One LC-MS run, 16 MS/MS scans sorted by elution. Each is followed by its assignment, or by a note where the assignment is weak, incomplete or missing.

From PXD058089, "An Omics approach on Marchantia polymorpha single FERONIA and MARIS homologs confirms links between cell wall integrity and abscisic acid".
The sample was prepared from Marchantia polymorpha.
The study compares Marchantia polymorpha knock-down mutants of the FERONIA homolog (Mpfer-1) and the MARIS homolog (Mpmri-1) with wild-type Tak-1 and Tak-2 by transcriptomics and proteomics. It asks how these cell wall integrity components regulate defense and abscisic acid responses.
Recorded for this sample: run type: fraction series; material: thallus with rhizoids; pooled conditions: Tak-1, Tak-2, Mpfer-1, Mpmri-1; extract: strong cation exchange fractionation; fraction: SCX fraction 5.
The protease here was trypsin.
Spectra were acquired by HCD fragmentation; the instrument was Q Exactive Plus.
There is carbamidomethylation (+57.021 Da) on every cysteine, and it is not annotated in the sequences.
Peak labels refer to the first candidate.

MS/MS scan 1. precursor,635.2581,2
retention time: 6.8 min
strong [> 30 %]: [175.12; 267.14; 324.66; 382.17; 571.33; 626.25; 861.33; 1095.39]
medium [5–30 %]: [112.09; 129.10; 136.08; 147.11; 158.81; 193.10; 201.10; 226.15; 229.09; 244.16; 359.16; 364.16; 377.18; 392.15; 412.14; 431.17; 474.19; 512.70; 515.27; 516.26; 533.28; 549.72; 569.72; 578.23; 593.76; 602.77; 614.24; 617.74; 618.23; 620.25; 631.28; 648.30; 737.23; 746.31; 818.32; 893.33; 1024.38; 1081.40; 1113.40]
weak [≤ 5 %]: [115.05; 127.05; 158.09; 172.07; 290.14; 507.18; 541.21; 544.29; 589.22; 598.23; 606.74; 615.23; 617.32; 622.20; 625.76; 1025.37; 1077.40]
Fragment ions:
112.09,immonium R-NH3
115.05,b2
136.08,immonium Y
158.09,y1-NH3
172.07,b3
175.12,y1
201.10,a4
229.09,b4
290.14,y2
359.16,y3-H2O
364.16,a5
377.18,y3
382.17,y6++
392.15,b5
431.17,y7-NH3++
474.19,internal DDRS
507.18,b6
512.70,y8-NH3++
515.27,y4-H2O
516.26,y4-NH3
533.28,y4
541.21,y9-NH3++
549.72,y9++
569.72,y10-NH3++
578.23,y10++
598.23,y11-NH3++
606.74,y11++
622.20,b7
626.25,prec-H2O++
631.28,y5-NH3
648.30,y5
737.23,b8
746.31,y6-NH3
861.33,y7-NH3
893.33,b9
1024.38,y8-NH3
1077.40,b11-H2O
1081.40,y9-NH3
1095.39,b11
Putative peptide: GGGGYDDDRSDR
Estimated confidence: confident, 99%
Close rivals: none close
Chemical formula: C48H72N18O23; Precursor error: -0.1 ppm; Cleavages seen: 11 of 11; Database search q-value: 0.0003; Neutral mass: 1268.502 Da

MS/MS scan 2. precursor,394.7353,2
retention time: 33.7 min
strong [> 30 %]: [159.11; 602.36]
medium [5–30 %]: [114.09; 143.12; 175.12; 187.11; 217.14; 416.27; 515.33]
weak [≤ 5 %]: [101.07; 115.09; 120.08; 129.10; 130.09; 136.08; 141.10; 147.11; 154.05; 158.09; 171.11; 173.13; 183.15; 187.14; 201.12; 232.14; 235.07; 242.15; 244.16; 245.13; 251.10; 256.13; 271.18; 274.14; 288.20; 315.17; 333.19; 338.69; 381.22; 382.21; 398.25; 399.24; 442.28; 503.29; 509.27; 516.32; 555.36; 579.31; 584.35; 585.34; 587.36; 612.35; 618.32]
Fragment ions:
101.07,immonium Q
158.09,y1-NH3
159.11,a2
175.12,y1
187.11,b2
242.15,internal QL
256.13,b3-H2O
271.18,y2-NH3
274.14,b3
288.20,y2
315.17,internal SVQ
398.25,y3-H2O
399.24,y3-NH3
416.27,y3
515.33,y4
584.35,y5-H2O
585.34,y5-NH3
602.36,y5
Putative peptide: SVSVQLR
Estimated confidence: confident, 99%
Close rivals: none close
Chemical formula: C33H61N11O11; Precursor error: +1.1 ppm; Cleavages seen: 5 of 6; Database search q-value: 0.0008; Neutral mass: 787.456 Da

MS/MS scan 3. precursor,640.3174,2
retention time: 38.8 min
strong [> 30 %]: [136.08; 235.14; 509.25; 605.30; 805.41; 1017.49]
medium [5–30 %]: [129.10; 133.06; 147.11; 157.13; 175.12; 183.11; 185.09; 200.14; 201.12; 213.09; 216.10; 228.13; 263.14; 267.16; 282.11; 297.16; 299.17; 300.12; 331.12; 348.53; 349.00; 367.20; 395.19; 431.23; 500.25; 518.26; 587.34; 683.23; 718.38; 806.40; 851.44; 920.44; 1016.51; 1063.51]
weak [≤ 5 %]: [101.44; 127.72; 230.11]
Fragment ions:
136.08,immonium Y
175.12,y1
183.11,internal SI-H2O
185.09,internal PD-CO
201.12,internal SI
213.09,internal PD
216.10,internal SGA
235.14,a2
263.14,b2
282.11,internal PDS-H2O
300.12,internal PDS
431.23,y4
500.25,y10-H2O++
509.25,y10++
518.26,y5
605.30,y6
718.38,y7
805.41,y8
920.44,y9
1017.49,y10
Putative peptide: YVPDSISSGAQR
Estimated confidence: confident, 99%
Close rivals: none close
Chemical formula: C54H86N16O20; Precursor error: -0.1 ppm; Cleavages seen: 8 of 11; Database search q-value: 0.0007; Neutral mass: 1278.620 Da

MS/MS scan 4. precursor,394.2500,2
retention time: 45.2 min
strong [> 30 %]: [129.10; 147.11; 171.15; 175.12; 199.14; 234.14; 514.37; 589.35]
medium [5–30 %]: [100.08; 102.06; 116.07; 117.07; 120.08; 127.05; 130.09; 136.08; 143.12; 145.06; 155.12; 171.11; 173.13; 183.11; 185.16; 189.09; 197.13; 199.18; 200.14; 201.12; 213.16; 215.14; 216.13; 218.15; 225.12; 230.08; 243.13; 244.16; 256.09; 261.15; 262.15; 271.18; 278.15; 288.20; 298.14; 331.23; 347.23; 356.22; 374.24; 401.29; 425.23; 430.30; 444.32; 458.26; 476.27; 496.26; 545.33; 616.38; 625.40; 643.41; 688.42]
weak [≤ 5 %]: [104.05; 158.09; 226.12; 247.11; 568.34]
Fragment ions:
102.06,immonium E
129.10,y1-H2O
130.09,y1-NH3
147.11,y1
171.15,a2
199.14,b2
216.13,y2-H2O
234.14,y2
347.23,y3
356.22,internal IEL
458.26,y4-H2O
476.27,y4
589.35,y5
688.42,y6
Putative peptide: VVIELSK
Estimated confidence: tentative, 50%
Close rivals: VVLELSK, tentative, 50%
The I/L forms fit the peaks equally well.
Neutral mass: 786.485 Da

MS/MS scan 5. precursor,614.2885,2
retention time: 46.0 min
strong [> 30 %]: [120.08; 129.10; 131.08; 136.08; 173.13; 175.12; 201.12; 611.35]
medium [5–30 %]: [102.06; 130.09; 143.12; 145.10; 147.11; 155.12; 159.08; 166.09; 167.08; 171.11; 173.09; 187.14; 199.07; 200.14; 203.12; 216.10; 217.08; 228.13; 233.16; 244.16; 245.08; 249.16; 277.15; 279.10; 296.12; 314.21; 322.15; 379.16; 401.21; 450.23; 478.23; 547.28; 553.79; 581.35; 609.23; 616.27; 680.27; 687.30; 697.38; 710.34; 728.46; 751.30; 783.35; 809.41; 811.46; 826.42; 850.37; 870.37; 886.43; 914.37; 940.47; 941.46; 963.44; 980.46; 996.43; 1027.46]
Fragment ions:
136.08,immonium Y
173.13,a2
175.12,y1
201.12,b2
314.21,b3
322.15,y2
609.23,y5
616.27,y6-CH4SO
680.27,y6
687.30,y7-CH4SO
751.30,y7
850.37,y8-CH4SO
914.37,y8
1027.46,y9
Putative peptide: SILYAAGDDM(+15.99)R
Estimated confidence: confident, 99%
Close rivals: none close
Chemical formula: C51H82N14O19S; Precursor error: +1.9 ppm; Cleavages seen: 7 of 10; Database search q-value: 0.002; Neutral mass: 1226.562 Da

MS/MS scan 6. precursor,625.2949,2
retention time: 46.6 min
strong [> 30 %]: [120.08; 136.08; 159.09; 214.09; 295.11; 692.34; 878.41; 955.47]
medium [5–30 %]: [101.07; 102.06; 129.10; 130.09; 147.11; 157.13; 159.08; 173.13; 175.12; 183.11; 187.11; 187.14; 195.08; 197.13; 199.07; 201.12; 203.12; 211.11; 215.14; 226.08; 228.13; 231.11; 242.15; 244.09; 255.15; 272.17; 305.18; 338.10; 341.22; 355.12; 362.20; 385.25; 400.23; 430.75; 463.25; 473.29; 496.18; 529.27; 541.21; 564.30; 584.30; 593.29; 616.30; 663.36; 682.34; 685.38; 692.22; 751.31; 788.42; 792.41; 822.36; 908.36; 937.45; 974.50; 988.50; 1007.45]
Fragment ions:
102.06,immonium E
120.08,immonium F
129.10,y1-H2O
130.09,y1-NH3
136.08,immonium Y
147.11,y1
187.11,y2-NH3
231.11,b2-CH4SO
295.11,b2
305.18,y3
362.20,y4
463.25,y5
564.30,y6
593.29,prec-CH4SO++
663.36,y7
792.41,y8
955.47,y9
Putative peptide: FM(+15.99)YEVTTGTGK
Estimated confidence: confident, 99%
Close rivals: none close
Chemical formula: C55H84N12O19S; Precursor error: +4.5 ppm; Cleavages seen: 8 of 10; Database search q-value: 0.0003; Neutral mass: 1248.575 Da
Likely also present: ENEWYEQPR, 2+, precursor 625.78. Ions: y1 175.12, b2 244.09, y2 272.17, y3 400.23, y4 529.27, y5 692.34, y6 878.41, y7 1007.45

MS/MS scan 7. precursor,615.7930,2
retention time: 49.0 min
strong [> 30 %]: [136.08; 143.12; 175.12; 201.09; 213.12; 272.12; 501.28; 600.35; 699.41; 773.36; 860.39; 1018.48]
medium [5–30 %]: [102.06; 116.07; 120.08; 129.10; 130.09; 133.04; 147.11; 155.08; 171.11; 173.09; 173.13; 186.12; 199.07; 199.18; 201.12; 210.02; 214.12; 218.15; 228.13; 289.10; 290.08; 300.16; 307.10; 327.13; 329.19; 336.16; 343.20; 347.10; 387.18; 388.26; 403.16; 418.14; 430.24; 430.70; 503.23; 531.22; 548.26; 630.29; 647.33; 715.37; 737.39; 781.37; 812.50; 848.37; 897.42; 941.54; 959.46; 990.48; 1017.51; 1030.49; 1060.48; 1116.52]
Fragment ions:
102.06,immonium E
173.09,a2
175.12,y1
201.09,b2
272.12,b3
300.16,internal EAV
387.18,y6++
430.70,y7++
773.36,y6
860.39,y7
959.46,y8
1030.49,y9
Putative peptide: AEAVSPGEWER
Estimated confidence: confident, 99%
Close rivals: none close
Chemical formula: C53H79N15O19; Precursor error: +3.1 ppm; Cleavages seen: 5 of 10; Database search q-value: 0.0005; Neutral mass: 1229.571 Da
Likely also present: AGCEIVVATPGR, 2+, precursor 615.32. Ions: b3 289.10, y3 329.19, b4 418.14, y4 430.24, y5 501.28, b5 531.22, y6 600.35, b6 630.29, y7 699.41, y8 812.50, y9 941.54

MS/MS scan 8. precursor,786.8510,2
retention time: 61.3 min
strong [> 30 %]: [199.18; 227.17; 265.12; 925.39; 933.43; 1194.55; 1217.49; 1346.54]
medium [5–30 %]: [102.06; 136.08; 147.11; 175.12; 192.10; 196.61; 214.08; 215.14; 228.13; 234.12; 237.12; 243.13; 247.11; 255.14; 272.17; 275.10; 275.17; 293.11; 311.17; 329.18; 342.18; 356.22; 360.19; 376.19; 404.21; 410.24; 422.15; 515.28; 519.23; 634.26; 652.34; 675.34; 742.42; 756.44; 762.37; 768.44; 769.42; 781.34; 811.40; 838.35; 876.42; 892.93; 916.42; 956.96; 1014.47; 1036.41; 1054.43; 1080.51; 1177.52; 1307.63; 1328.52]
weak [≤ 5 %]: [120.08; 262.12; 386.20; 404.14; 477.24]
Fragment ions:
102.06,immonium E
120.08,immonium F
136.08,immonium Y
147.11,y1
199.18,a2
215.14,internal IE-CO
227.17,b2
243.13,internal IE
275.10,internal EY-H2O
275.17,y2
293.11,internal EY
356.22,b3
386.20,y3-H2O
404.14,internal EYE-H2O
404.21,y3
422.15,internal EYE
634.26,y5
781.34,y6
838.35,y7
925.39,y8
1036.41,y9-H2O
1054.43,y9
1217.49,y10
1328.52,y11-H2O
1346.54,y11
Putative peptide: LIEYESGFDDEQK
Estimated confidence: fairly confident, 90%
Close rivals: none close
Chemical formula: C69H101N15O27; Precursor error: -7.4 ppm; Cleavages seen: 10 of 12; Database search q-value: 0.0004; Neutral mass: 1571.687 Da
Likely also present: YTINFGNSPTTSNR, 2+, precursor 786.38. Ions: y1 175.12, b2 265.12, y3 376.19, y4 477.24, y6 675.34, y7 762.37, y8 876.42, y9 933.43, y10 1080.51, y11 1194.55, y12 1307.63

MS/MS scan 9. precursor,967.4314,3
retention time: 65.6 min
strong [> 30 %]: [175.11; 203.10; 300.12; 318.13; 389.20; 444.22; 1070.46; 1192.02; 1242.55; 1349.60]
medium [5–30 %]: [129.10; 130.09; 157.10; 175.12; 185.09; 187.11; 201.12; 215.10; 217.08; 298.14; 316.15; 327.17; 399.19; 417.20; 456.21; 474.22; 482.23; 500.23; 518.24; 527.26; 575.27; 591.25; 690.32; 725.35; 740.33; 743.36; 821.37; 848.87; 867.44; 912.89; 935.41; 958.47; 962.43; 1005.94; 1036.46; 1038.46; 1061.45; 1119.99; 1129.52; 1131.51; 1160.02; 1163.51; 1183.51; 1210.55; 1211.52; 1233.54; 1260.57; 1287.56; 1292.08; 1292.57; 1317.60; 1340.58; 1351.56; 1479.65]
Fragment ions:
175.11,a2
175.12,y1
185.09,b2-H2O
187.11,internal SV
201.12,internal VT
203.10,b2
215.10,internal DV
217.08,internal TD
298.14,internal TDV-H2O
300.12,b3-H2O
316.15,internal TDV
318.13,b3
389.20,a4
399.19,b4-H2O
417.20,b4
444.22,y4
500.23,b5-H2O
518.24,b5
527.26,y5-CH4SO
575.27,b6
591.25,y5
690.32,y6
740.33,y13++
743.36,b8-H2O
821.37,y7
912.89,y16++
935.41,y8
962.43,y17++
1005.94,y18++
1036.46,y9
1038.46,y19-CH4SO++
1061.45,y19-H2O++
1070.46,y19++
1119.99,y20++
1131.51,y21-CH4SO++
1160.02,y22-CH4SO++
1163.51,y21++
1183.51,y22-NH3++
1192.02,y22++
1210.55,y23-CH4SO++
1233.54,y23-H2O++
1242.55,y23++
1287.56,y12-CH4SO
1292.08,y24++
1317.60,y25-CH4SO++
1340.58,y25-H2O++
1349.60,y25++
1351.56,y12
1479.65,y13
Putative peptide: TTDVTGSVESVETDKGEETNMVM(+15.99)PGDR
Estimated confidence: confident, 99%
Close rivals: none close
Chemical formula: C115H190N32O51S2; Precursor error: +0.8 ppm; Cleavages seen: 19 of 26; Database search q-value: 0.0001; Neutral mass: 2899.272 Da

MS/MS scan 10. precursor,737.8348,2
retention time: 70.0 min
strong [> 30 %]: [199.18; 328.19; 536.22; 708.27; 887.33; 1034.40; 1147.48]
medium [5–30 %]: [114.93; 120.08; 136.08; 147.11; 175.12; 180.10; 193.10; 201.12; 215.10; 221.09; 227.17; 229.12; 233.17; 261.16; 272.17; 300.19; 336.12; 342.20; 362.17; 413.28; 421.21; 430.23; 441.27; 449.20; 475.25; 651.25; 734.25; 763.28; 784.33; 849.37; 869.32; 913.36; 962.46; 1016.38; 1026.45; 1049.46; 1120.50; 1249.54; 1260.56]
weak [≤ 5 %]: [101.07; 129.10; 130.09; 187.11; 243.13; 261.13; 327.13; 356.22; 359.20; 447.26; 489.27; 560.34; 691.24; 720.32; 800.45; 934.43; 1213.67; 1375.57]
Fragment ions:
136.08,immonium Y
175.12,y1
193.10,a2
221.09,b2
272.17,y2
336.12,b3
359.20,y3
421.21,a4
449.20,b4
784.33,y6
849.37,y7-CH4SO
913.36,y7
962.46,y8-CH4SO
1026.45,y8
Putative peptide: GYDIIEDM(+15.99)YSPR
Estimated confidence: fairly confident, 90%
Close rivals: none close
Chemical formula: C64H95N15O23S; Precursor error: +7.1 ppm; Cleavages seen: 8 of 11; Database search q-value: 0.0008; Neutral mass: 1473.655 Da

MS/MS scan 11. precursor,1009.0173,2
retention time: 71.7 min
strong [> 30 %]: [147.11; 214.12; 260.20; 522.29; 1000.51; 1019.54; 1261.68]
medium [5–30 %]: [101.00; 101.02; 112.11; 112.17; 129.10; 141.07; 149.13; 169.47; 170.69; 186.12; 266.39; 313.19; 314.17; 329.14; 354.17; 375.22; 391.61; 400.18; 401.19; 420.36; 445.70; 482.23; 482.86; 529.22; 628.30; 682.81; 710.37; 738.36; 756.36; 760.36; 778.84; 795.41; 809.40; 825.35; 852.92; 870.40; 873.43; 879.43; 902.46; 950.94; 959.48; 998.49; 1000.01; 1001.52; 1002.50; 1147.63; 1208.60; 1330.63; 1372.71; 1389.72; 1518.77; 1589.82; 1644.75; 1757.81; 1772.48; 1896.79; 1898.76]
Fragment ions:
129.10,y1-H2O
147.11,y1
186.12,a2
214.12,b2
260.20,y2
313.19,b3
329.14,internal NVD
375.22,y3
400.18,internal NVDA
482.23,b5-NH3
522.29,y4
628.30,b6
738.36,y6
756.36,b7
795.41,y14++
809.40,y7
852.92,y15++
870.40,b8
879.43,b16++
902.46,y16++
959.48,y17++
998.49,b9
1000.01,prec-H2O++
1000.51,prec-NH3++
1001.52,y9-H2O
1002.50,y9-NH3
1019.54,y9
1147.63,y10
1261.68,y11
1372.71,y12-NH3
1389.72,y12
1518.77,y13
1589.82,y14
1757.81,b16
Putative peptide: VNVDAEQNKPLASEFDIK
Estimated confidence: confident, 99%
Close rivals: none close
Chemical formula: C88H141N23O31; Precursor error: +1.8 ppm; Cleavages seen: 15 of 17; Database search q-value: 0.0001; Neutral mass: 2016.020 Da

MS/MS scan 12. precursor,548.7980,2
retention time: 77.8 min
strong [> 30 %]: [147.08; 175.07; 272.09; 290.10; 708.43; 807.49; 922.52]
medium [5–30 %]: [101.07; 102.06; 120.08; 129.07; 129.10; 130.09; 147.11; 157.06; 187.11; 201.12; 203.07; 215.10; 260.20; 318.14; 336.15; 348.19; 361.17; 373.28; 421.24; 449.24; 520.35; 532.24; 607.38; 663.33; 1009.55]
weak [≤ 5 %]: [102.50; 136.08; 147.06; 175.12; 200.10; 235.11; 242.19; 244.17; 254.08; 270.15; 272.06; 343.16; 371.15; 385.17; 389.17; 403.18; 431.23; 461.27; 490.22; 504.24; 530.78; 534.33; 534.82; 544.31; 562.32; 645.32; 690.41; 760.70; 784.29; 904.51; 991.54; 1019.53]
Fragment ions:
120.08,immonium F
129.10,y1-H2O
130.09,y1-NH3
147.08,a2
147.11,y1
157.06,b2-H2O
175.07,b2
187.11,internal DV-CO
201.12,internal VT
203.07,internal SD
215.10,internal DV
235.11,internal SF
242.19,y2-H2O
260.20,y2
272.09,b3-H2O
290.10,b3
318.14,internal TSF-H2O
336.15,internal TSF
348.19,internal SFL
361.17,a4
371.15,b4-H2O
373.28,y3
389.17,b4
403.18,internal SDVT
449.24,internal TSFL
490.22,b5
520.35,y4
607.38,y5
690.41,y6-H2O
708.43,y6
807.49,y7
904.51,y8-H2O
922.52,y8
991.54,y9-H2O
1009.55,y9
Putative peptide: SSDVTSFLLK
Estimated confidence: confident, 99%
Close rivals: none close
Chemical formula: C49H81N11O17; Precursor error: +0.2 ppm; Cleavages seen: 9 of 9; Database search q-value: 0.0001; Neutral mass: 1095.581 Da

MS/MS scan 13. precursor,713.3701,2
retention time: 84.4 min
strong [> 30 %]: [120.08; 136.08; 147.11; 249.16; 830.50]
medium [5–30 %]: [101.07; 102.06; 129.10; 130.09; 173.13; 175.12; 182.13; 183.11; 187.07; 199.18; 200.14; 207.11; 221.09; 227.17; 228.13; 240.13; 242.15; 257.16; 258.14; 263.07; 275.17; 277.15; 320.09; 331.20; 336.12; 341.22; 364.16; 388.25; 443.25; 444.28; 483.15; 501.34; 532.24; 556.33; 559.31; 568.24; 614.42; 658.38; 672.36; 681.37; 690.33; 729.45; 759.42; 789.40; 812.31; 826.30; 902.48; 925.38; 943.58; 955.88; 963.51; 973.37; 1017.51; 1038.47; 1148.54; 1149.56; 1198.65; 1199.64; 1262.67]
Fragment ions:
101.07,immonium Q
129.10,y1-H2O
130.09,y1-NH3
136.08,immonium Y
147.11,y1
199.18,internal LL-CO
221.09,b2
227.17,internal LL
242.15,internal LQ
257.16,y2-H2O
258.14,y2-NH3
263.07,internal DM(+15.99)
275.17,y2
320.09,internal GDM(+15.99)
336.12,b3
388.25,y3
443.25,internal ITDL
483.15,b4
501.34,y4
532.24,b5-CH4SO
614.42,y5
681.37,prec-CH4SO++
729.45,y6
812.31,b7
830.50,y7
943.58,y8
1038.47,b9
1262.67,y11
Putative peptide: YGDM(+15.99)ITDLLLQK
Estimated confidence: confident, 99%
Close rivals: none close
Chemical formula: C63H104N14O21S; Precursor error: +2.5 ppm; Cleavages seen: 11 of 11; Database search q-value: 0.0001; Neutral mass: 1424.726 Da
Likely also present: YIMDIVGDELEK, 2+, precursor 712.85. Ions: b2 277.15, y6 690.33, y7 789.40, y8 902.48, y9 1017.51, y10 1148.54

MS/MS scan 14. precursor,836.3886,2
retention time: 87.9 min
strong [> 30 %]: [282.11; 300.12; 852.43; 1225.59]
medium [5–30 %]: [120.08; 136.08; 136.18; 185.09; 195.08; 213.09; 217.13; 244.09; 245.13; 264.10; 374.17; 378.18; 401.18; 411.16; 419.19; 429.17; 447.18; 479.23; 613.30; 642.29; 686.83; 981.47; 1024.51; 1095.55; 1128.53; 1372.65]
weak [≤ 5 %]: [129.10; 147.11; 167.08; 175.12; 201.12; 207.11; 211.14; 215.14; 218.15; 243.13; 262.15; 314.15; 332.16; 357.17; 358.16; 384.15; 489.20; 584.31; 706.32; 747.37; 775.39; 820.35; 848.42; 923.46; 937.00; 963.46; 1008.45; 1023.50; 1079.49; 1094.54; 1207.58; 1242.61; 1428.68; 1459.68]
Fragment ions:
120.08,immonium F
129.10,y1-H2O
136.08,immonium Y
147.11,y1
185.09,a2
195.08,b2-H2O
201.12,y2-NH3
211.14,internal PL
213.09,b2
217.13,internal FP-CO
218.15,y2
245.13,internal FP
282.11,b3-H2O
300.12,b3
314.15,internal PSF-H2O
332.16,internal PSF
374.17,internal PFE
378.18,y3
419.19,a4
429.17,b4-H2O
447.18,b4
479.23,y4
584.31,internal PFEPL
613.30,y10++
642.29,y5
686.83,y11++
706.32,internal PLYTCA
747.37,internal PFEPLY
820.35,b7
852.43,y7
963.46,y8-H2O
981.47,y8
1128.53,y9
1207.58,y10-H2O
1225.59,y10
1372.65,y11
1459.68,y12
Putative peptide: DPSFPFEPLYTCAK
Estimated confidence: confident, 99%
Close rivals: none close
Chemical formula: C78H110N16O23S; Precursor error: -1.4 ppm; Cleavages seen: 11 of 13; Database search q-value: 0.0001; Neutral mass: 1670.763 Da
Likely also present: LEDAFATFGEVVESR, 2+, precursor 835.41. Ions: y1 175.12, b2 243.13, y2 262.15, b3 358.16, y7 775.39, y9 1023.50, y10 1094.54

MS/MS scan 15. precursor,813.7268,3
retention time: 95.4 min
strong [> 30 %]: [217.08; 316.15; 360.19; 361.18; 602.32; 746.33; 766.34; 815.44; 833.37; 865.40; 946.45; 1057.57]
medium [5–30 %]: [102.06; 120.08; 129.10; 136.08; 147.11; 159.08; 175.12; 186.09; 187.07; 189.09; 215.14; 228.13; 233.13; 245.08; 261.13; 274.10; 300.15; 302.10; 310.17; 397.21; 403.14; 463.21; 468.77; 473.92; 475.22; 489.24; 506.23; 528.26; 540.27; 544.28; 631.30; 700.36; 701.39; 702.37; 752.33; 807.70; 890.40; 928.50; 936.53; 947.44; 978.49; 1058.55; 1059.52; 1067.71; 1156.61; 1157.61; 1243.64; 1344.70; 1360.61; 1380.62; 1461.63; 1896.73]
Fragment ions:
102.06,immonium E
120.08,immonium F
129.10,y1-H2O
136.08,immonium Y
147.11,y1
233.13,a2
261.13,b2
274.10,internal TGD
302.10,internal GDE
310.17,y2
316.15,internal LSD
360.19,b3
397.21,y3
403.14,internal TGDE
544.28,y4
631.30,y5
746.33,y6
766.34,b6
833.37,y7
865.40,b7
946.45,y8
978.49,b8
1059.52,y9
1360.61,y12
1380.62,b12
Putative peptide: M(+15.99)LVYQDVITGDELLSDSFSYK
Estimated confidence: confident, 99%
Close rivals: none close
Chemical formula: C109H167N23O38S; Precursor error: +0.9 ppm; Cleavages seen: 15 of 20; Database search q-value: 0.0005; Neutral mass: 2438.159 Da

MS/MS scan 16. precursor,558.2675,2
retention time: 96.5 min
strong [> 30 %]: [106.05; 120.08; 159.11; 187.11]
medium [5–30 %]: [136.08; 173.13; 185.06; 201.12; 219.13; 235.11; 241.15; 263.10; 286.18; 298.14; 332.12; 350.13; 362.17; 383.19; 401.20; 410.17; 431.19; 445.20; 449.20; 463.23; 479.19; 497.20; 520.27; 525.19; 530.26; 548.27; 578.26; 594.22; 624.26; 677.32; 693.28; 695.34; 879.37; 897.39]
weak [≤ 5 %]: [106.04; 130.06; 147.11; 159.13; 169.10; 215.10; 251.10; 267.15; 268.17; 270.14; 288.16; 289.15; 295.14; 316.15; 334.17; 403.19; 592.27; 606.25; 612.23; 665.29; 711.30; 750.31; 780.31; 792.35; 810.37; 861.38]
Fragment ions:
106.05,y1
120.08,immonium F
159.11,a2
169.10,b2-H2O
187.11,b2
201.12,y2-H2O
215.10,internal VD
219.13,y2
235.11,internal DF-CO
263.10,internal DF
267.15,internal FF-CO
268.17,b3-H2O
286.18,b3
288.16,y3-H2O
295.14,internal FF
298.14,internal DSL-H2O
316.15,internal DSL
332.12,internal FDS-H2O
350.13,internal FDS
362.17,internal VDF
383.19,b4-H2O
401.20,b4
410.17,internal DFF
497.20,internal FFDS
520.27,a5
525.19,internal DFFD
530.26,b5-H2O
548.27,b5
677.32,b6-H2O
695.34,b6
792.35,b7-H2O
810.37,b7
897.39,b8
Putative peptide: SVVDFFDSLS
Estimated confidence: confident, 99%
Close rivals: none close
Chemical formula: C51H74N10O18; Precursor error: +2.0 ppm; Cleavages seen: 8 of 9; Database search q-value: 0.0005; Neutral mass: 1114.520 Da